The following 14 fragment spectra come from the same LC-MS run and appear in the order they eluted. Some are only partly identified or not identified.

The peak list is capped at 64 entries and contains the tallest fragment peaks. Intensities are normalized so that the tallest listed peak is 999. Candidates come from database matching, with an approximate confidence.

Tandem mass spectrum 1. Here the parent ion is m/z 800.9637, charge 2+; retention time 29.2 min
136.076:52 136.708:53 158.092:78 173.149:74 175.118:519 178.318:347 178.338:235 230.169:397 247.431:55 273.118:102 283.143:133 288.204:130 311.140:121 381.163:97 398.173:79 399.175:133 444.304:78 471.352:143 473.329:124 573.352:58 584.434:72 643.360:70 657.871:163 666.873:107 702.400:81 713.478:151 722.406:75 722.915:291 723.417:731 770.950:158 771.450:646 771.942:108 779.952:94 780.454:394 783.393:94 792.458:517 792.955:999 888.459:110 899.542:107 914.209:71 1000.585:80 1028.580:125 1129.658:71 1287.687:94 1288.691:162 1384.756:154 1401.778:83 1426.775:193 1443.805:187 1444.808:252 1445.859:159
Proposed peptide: K(+229.16)LLEGEEERLR (high) / (+229.16)-KLLEGEEERLR (very low)
The site of the modification is ambiguous.
Matched intensity: 28%
Neutral mass: 1599.913 Da
Peak annotations for the leading candidate:
175.12 y1
288.20 y2
444.30 y3
573.35 y4
702.40 y5
888.46 y7
471.35 b2
584.43 b3
713.48 b4
899.54 b6
1028.58 b7
158.09 y1-17
1000.59 a7
792.46 prec-17^2
230.17 cleaved tag

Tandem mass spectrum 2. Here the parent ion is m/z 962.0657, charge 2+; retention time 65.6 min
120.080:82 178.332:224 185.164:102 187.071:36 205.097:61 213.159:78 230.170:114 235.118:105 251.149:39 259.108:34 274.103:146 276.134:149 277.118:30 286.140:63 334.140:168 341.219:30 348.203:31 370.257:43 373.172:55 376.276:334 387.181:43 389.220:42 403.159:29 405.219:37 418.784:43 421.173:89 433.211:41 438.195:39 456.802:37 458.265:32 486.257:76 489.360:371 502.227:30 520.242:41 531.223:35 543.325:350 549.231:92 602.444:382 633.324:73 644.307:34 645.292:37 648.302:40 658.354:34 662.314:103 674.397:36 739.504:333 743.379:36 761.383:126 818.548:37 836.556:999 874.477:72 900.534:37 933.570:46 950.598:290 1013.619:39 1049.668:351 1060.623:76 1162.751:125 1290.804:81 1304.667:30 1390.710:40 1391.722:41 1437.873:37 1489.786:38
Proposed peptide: VLSGEFQIVNPHLLK(+229.16) (very high)
Matched intensity: 72%
Neutral mass: 1922.117 Da
Peak annotations:
376.28 y1
489.36 y2
602.44 y3
739.50 y4
836.56 y5
950.60 y6
1049.67 y7
1162.75 y8
1290.80 y9
1437.87 y10
213.16 b2
486.26 b5
633.32 b6
761.38 b7
933.57 y6-17
743.38 b7-18
1304.67 b12-17
185.16 a2
187.07 internal GE
235.12 internal PH
251.15 internal HL
259.11 internal EF-18
274.10 internal SGE
276.13 internal FQ
277.12 internal EF
334.14 internal GEF
341.22 internal QIV
348.20 internal PHL
389.22 internal FQI
421.17 internal SGEF
120.08 imm F
230.17 cleaved tag

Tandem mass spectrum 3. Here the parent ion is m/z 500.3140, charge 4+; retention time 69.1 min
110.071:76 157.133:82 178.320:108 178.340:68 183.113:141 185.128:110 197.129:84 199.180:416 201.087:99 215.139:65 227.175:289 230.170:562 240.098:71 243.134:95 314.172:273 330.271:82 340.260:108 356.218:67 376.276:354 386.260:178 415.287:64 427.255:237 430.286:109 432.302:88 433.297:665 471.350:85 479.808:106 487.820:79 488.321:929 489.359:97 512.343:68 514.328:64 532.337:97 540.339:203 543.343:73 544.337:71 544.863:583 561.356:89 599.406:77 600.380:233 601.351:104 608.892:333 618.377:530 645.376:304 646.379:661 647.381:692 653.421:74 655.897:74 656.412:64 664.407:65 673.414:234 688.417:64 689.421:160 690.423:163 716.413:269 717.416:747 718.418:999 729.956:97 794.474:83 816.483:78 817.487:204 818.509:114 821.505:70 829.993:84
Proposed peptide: ILLAELEQLK(+229.16)GQGK(+229.16) (very high)
Matched intensity: 55%
Neutral mass: 1997.227 Da
Peak annotations:
376.28 y1
433.30 y2
561.36 y3
618.38 y4
488.32 y5^2
544.86 y6^2
608.89 y7^2
673.41 y8^2
729.96 y9^2
794.47 y10^2
829.99 y11^2
227.18 b2
340.26 b3
540.34 b5
653.42 b6
415.29 y2-18
543.34 y3-18
601.35 y4-17
479.81 y5-17^2
600.38 y7-17^2
664.41 y8-18^2
199.18 a2
512.34 a5
157.13 internal LA-28
185.13 internal LA
201.09 internal AE
215.14 internal EL-28
243.13 internal EL
314.17 internal LAE
427.26 internal LLAE
471.35 internal LK(+229.16)
599.41 internal QLK(+229.16)
230.17 cleaved tag

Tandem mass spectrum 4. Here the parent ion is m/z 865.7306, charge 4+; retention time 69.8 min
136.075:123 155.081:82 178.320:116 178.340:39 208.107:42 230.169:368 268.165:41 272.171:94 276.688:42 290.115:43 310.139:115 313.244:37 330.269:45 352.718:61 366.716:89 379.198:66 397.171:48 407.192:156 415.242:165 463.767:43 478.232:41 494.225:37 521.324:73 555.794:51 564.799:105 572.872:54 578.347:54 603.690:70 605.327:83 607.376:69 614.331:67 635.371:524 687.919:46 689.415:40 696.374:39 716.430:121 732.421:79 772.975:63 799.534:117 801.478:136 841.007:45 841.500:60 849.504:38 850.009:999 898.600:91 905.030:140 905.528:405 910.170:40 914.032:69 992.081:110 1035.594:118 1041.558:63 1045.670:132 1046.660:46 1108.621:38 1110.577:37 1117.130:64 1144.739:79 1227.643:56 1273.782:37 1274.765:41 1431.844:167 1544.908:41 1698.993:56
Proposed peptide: K(+229.16)YGGPPPDSVYSGVQPGIGTEVFVGK(+229.16)IPR (very high)
Matched intensity: 88%
Neutral mass: 3458.893 Da
Peak annotations:
272.17 y2
799.53 y5
898.60 y6
1045.67 y7
1144.74 y8
572.87 y8^2
1273.78 y9
687.92 y10^2
1431.84 y11
716.43 y11^2
772.98 y12^2
801.48 y13^2
1698.99 y14
850.01 y14^2
914.03 y15^2
992.08 y17^2
1035.59 y18^2
1117.13 y19^2
910.17 y24^3
521.32 b2
578.35 b3
635.37 b4
732.42 b5
366.72 b5^2
415.24 b6^2
463.77 b7^2
1041.56 b8
564.80 b9^2
1227.64 b10
614.33 b10^2
841.01 y14-18^2
841.50 y14-17^2
905.03 y15-18^2
905.53 y15-17^2
1108.62 y19-17^2
1110.58 b9-18
555.79 b9-18^2
605.33 b10-18^2
330.27 a1
607.38 a4
155.08 internal GP
268.17 internal PGI
310.14 internal PPD
397.17 internal PPDS
407.19 internal PPPD
494.23 internal PPPDS
136.08 imm Y
230.17 cleaved tag

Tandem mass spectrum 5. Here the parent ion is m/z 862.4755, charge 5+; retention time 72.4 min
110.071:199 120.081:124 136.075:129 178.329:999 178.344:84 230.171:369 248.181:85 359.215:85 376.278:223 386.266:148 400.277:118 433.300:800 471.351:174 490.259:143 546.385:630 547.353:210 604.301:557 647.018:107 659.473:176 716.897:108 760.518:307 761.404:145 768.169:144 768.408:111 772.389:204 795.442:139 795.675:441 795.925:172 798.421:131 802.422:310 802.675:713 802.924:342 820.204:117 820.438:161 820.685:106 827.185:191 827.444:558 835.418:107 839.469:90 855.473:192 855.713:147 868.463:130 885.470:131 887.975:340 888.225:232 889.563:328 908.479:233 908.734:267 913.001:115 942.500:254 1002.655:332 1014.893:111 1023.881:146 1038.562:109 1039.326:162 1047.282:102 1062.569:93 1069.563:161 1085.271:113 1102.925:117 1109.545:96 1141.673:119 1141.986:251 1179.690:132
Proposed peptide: (+229.16)-EMNPALGIDC(+57.02)LHK(+229.16)GTNDMK(+229.16)QQHVIETLIGK(+229.16) via the M+1 peak (very high)
Matched intensity: 36%
Neutral mass: 4307.341 Da (M+1 peak)
Peak annotations:
376.28 y1
433.30 y2
546.39 y3
659.47 y4
760.52 y5
889.56 y6
1002.66 y7
359.22 b1
490.26 b2
604.30 b3
772.39 b5
885.47 b6
942.50 b7
1023.88 b21^3
1069.56 b22^3
1038.56 b8-17
110.07 imm H
230.17 cleaved tag

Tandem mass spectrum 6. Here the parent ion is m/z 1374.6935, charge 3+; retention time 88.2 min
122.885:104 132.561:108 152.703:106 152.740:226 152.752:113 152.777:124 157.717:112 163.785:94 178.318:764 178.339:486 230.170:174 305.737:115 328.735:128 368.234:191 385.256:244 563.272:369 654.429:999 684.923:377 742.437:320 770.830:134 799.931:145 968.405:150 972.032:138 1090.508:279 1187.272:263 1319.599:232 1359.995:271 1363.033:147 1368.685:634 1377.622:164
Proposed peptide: (+229.16)-SMDFEEAERSEPTQALELTEDDIK(+229.16)EDGIVPLR via the M+1 peak (high)
Matched intensity: 53%
Neutral mass: 4121.059 Da (M+1 peak)
Peak annotations:
385.26 y3
654.43 y6
684.92 y10^2
742.44 y11^2
563.27 b3
968.41 b6
770.83 b11^2
1090.51 b17^2
1319.60 b21^2
368.23 y3-17
1368.69 prec-17^3
230.17 cleaved tag

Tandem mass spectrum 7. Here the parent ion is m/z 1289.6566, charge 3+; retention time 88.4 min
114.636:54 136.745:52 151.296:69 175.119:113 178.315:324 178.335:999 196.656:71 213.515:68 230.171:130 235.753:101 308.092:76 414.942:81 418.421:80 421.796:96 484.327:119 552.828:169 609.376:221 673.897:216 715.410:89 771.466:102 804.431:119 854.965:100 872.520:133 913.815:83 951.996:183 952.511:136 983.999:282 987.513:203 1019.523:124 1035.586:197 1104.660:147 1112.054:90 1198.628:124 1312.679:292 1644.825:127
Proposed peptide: (+229.16)-GK(+229.16)NQAFIEM(+15.99)NTEEAANTMVNYYTSVTPVLR via the M+1 peak (very high)
Matched intensity: 48%
Neutral mass: 3865.948 Da (M+1 peak)
Peak annotations:
175.12 y1
484.33 y4
771.47 y7
872.52 y8
1035.59 y9
1198.63 y10
1312.68 y11
1104.66 b6
552.83 b6^2
609.38 b7^2
673.90 b8^2
804.43 b10^2
854.97 b11^2
984.00 b13^2
1019.52 b14^2
1112.05 b16^2
230.17 cleaved tag

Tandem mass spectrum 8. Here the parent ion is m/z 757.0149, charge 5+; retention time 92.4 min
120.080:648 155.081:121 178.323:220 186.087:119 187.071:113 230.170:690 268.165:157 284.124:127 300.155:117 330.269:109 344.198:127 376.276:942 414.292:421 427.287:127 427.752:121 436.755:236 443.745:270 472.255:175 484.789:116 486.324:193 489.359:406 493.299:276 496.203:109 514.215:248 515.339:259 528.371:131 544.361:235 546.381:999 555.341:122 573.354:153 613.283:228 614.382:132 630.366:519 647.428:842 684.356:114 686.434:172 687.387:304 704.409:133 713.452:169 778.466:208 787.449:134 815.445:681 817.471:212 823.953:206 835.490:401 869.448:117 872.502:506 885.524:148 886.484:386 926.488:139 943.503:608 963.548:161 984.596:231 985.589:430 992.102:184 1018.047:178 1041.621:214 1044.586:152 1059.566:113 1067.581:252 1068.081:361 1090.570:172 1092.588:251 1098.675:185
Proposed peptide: (+229.16)-AITDGQAGFGNDTLSK(+229.16)VPGISSIEQGMTGLK(+229.16) via the M+1 peak (very high)
Matched intensity: 63%
Neutral mass: 3780.038 Da (M+1 peak)
Peak annotations:
376.28 y1
489.36 y2
546.38 y3
647.43 y4
778.47 y5
835.49 y6
963.55 y7
1092.59 y8
823.95 y14^2
414.29 b2
515.34 b3
630.37 b4
687.39 b5
815.45 b6
886.48 b7
943.50 b8
1090.57 b9
1018.05 b16^2
1067.58 b17^2
528.37 y3-18
869.45 b7-17
787.45 a6
155.08 internal PG
186.09 internal GQ
268.17 internal PGI
544.36 internal SK(+229.16)V
120.08 imm F
230.17 cleaved tag
1068.08 b17^2 iso1

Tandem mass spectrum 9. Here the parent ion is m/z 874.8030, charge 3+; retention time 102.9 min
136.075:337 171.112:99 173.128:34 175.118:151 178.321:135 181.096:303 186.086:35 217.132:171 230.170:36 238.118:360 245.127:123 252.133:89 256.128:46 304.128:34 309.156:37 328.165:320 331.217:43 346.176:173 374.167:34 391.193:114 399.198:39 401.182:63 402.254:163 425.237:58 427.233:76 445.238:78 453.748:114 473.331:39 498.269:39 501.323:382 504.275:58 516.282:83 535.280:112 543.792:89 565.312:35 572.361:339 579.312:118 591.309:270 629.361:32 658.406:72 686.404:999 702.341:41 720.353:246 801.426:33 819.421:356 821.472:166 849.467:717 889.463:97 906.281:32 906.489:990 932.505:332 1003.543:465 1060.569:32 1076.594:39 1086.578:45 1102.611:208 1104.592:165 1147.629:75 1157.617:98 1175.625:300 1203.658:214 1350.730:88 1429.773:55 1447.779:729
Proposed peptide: unknown
Neutral mass: 2621.387 Da

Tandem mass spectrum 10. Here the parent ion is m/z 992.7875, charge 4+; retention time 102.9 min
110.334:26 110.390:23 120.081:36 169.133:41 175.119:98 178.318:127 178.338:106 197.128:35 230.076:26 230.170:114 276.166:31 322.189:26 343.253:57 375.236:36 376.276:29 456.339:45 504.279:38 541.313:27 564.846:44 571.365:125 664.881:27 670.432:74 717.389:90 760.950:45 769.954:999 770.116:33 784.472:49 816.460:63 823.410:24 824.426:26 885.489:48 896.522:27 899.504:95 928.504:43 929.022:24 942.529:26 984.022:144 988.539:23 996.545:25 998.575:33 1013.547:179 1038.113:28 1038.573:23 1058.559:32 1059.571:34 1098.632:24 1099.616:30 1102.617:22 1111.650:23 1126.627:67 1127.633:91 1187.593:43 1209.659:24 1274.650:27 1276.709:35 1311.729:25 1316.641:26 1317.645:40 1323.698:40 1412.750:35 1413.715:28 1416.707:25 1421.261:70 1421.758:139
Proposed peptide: (+229.16)-ILDVNDNIPVVENK(+229.16)VLEGMVEENQVNVEVTR via the M+2 peak (high)
Matched intensity: 35%
Neutral mass: 3967.121 Da (M+2 peak)
Peak annotations:
175.12 y1
276.17 y2
375.24 y3
504.28 y4
717.39 y6
816.46 y7
1058.56 y9
1187.59 y10
1316.64 y11
343.25 b1
456.34 b2
571.37 b3
670.43 b4
784.47 b5
899.50 b6
1013.55 b7
1126.63 b8
1098.63 a8
230.17 cleaved tag
1059.57 y9 iso1
1127.63 b8 iso1
1317.65 y11 iso1

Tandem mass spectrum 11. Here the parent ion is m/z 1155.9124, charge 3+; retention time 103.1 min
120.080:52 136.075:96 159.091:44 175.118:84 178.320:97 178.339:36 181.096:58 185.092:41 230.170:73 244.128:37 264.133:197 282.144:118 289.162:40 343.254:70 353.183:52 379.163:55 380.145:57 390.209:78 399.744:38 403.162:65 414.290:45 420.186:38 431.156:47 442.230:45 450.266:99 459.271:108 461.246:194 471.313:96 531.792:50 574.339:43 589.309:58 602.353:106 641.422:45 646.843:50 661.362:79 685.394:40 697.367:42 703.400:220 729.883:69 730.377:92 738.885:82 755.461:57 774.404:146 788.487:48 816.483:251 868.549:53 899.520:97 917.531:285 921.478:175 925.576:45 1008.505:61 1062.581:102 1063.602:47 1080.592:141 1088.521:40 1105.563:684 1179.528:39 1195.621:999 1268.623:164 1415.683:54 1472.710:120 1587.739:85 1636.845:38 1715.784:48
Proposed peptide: (+229.16)-LAGMTLTYDPTTAAIQN(+0.98)GFYPSPYSIATNR via the M+1 peak (high)
Matched intensity: 74%
Neutral mass: 3464.715 Da (M+1 peak)
Peak annotations:
175.12 y1
289.16 y2
390.21 y3
461.25 y4
661.36 y6
921.48 y8
1008.51 y9
1105.56 y10
1268.62 y11
1415.68 y12
1472.71 y13
1587.74 y14
343.25 b1
414.29 b2
471.31 b3
602.35 b4
703.40 b5
816.48 b6
917.53 b7
1080.59 b8
1195.62 b9
1636.85 b14
685.39 b5-18
899.52 b7-18
1062.58 b8-18
788.49 a6
185.09 internal PS
244.13 internal TAA
264.13 internal PSP-18
282.14 internal PSP
380.15 internal TYD
442.23 internal PTTAA
120.08 imm F
136.08 imm Y
230.17 cleaved tag

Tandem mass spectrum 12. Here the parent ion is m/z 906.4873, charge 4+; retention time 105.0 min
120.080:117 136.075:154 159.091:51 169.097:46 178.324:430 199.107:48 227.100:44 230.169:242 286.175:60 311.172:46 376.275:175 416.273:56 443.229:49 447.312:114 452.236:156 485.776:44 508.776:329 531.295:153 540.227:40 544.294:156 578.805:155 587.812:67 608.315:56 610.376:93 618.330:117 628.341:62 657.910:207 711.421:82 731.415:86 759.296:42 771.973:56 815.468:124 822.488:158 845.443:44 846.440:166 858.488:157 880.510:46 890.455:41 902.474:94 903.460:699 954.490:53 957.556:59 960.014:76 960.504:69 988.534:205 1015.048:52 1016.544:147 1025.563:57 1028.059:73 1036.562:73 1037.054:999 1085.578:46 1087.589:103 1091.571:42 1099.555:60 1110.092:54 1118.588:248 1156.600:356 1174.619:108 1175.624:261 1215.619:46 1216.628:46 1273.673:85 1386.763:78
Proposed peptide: (+229.16)-SVN(+0.98)SLDGLASVLYPGC(+57.02)DTLDK(+229.16)VFTYAK(+229.16) via the M+1 peak (high)
Matched intensity: 67%
Neutral mass: 3621.920 Da (M+1 peak)
Peak annotations:
376.28 y1
447.31 y2
610.38 y3
711.42 y4
858.49 y5
957.56 y6
657.91 y7^2
771.97 y9^2
822.49 y10^2
960.01 y12^2
988.53 y13^2
1037.05 y14^2
1118.59 y15^2
416.27 b2
531.30 b3
618.33 b4
731.42 b5
846.44 b6
903.46 b7
1016.54 b8
1087.59 b9
1174.62 b10
1273.67 b11
1386.76 b12
1028.06 y14-18^2
1156.60 b10-18
120.08 imm F
136.08 imm Y
230.17 cleaved tag
1175.62 b10 iso1

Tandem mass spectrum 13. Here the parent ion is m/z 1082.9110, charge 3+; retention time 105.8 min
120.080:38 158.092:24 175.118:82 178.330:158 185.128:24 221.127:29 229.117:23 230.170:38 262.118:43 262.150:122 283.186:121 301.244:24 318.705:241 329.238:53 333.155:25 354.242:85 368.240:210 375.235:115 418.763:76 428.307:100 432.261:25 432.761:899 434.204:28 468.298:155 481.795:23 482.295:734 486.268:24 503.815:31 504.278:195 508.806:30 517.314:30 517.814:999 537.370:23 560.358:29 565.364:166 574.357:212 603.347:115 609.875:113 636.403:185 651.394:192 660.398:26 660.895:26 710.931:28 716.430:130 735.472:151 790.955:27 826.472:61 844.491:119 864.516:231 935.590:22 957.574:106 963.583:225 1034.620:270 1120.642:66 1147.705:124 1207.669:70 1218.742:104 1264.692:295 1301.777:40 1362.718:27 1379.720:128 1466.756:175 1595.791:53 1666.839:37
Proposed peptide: (+229.16)-VVHAVEVALATFNAESN(+0.98)GSYLQLVEISR (very high)
Matched intensity: 92%
Neutral mass: 3245.711 Da
Peak annotations:
175.12 y1
262.15 y2
375.24 y3
504.28 y4
603.35 y5
716.43 y6
844.49 y7
957.57 y8
1120.64 y9
1207.67 y10
1264.69 y11
1379.72 y12
1466.76 y13
1595.79 y14
1666.84 y15
329.24 b1
428.31 b2
565.36 b3
283.19 b3^2
636.40 b4
318.71 b4^2
735.47 b5
368.24 b5^2
864.52 b6
432.76 b6^2
963.58 b7
482.30 b7^2
1034.62 b8
517.81 b8^2
1147.71 b9
574.36 b9^2
1218.74 b10
609.88 b10^2
660.40 b11^2
790.96 b13^2
826.47 b14^2
158.09 y1-17
486.27 y4-18
508.81 b8-18^2
1301.78 b11-18
651.39 b11-18^2
301.24 a1
537.37 a3
935.59 a7
185.13 internal AL
229.12 internal VE
262.12 internal FN
333.16 internal FNA
434.20 internal ATFN
120.08 imm F
230.17 cleaved tag
660.90 b11^2 iso1

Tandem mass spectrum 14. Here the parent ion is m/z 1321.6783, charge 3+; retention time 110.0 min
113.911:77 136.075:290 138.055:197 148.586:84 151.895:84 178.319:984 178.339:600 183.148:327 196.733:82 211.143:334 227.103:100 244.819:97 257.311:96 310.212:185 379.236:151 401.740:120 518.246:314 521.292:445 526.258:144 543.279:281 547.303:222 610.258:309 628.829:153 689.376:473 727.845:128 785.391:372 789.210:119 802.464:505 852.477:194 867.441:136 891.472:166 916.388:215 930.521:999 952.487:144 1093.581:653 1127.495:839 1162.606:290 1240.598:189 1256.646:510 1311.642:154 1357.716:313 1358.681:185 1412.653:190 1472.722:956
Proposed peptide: (+229.16)-GFSPALQYYTDPLVSLENVLLTALPNHSSSPETTA via the M+1 peak (high)
Matched intensity: 61%
Neutral mass: 3962.013 Da (M+1 peak)
Peak annotations:
518.25 y5
916.39 y9
1127.50 y11
1240.60 y12
1412.65 y14
521.29 b3
689.38 b5
802.46 b6
930.52 b7
1093.58 b8
1256.65 b9
1357.72 b10
1472.72 b11
183.15 internal PL-28
211.14 internal PL
227.10 internal PE
310.21 internal PLV
610.26 internal PNHSSS
136.08 imm Y

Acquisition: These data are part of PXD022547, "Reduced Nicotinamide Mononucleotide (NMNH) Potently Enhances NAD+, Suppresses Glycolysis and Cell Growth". Taxon: Homo sapiens. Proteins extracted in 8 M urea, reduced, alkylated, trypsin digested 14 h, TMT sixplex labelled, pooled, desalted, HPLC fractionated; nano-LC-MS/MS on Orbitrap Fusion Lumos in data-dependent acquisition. Experimental condition: material: cultured cells. Digestion: trypsin. MS instrument: Orbitrap Fusion Lumos | fragmentation: HCD.